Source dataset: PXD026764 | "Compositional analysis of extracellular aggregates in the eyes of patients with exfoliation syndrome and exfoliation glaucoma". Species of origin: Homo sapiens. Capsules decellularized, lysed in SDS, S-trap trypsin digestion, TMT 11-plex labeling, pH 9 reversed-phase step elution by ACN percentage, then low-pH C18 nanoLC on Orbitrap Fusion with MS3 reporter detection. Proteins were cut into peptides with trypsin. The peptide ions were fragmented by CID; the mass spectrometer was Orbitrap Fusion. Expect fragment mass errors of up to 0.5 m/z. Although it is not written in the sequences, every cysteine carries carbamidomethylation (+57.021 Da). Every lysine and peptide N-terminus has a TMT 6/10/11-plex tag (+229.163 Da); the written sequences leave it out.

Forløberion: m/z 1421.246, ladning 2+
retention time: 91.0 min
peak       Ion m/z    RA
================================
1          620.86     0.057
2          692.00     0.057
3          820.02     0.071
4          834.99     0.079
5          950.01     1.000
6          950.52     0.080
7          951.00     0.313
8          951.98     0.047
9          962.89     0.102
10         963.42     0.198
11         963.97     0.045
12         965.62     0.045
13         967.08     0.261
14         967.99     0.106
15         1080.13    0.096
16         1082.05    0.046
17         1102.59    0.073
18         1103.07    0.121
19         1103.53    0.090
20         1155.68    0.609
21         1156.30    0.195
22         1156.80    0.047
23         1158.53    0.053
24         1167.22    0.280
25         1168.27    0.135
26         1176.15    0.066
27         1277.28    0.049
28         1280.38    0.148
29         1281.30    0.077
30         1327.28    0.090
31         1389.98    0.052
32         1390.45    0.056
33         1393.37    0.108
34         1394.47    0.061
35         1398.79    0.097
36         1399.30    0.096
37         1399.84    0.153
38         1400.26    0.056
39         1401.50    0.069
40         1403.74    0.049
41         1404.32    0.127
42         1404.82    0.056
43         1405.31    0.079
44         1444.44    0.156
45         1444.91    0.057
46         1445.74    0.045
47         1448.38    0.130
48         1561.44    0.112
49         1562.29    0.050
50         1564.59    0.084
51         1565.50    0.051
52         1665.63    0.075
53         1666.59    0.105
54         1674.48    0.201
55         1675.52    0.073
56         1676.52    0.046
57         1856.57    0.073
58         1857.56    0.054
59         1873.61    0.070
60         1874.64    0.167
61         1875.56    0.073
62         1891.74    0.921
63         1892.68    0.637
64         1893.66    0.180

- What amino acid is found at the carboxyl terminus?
  K, that is, lysine.

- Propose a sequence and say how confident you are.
  AVTGYNDPETGNIISLFQAMNK (0.99)

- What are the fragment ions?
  {"y4": 692.00, "y5": 820.02, "y6": 967.08, "y7": 1080.13, "y8": 1167.22, "y9": 1280.38, "y10": 1393.37, "y12": 1564.59, "y13": 1665.63, "y15": 1891.74, "b6": 834.99, "b7": 950.01, "b9": 1176.15, "b10": 1277.28, "b12": 1448.38, "b13": 1561.44, "b14": 1674.48, "b16": 1874.64, "y15-18": 1873.61, "b16-18": 1856.57, "y6 13C": 967.99, "y8 13C": 1168.27, "y9 13C": 1281.30, "y10 13C": 1394.47, "b13 13C": 1562.29, "y12 13C": 1565.50, "b14 13C": 1675.52, "b16 13C": 1875.56, "y15 13C": 1892.68}

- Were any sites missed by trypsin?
  None.

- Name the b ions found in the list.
  b6, b7, b9, b10, b12, b13, b14 and b16.

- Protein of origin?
  Desmoplakin (DSP, P15924), residues 2335 to 2356.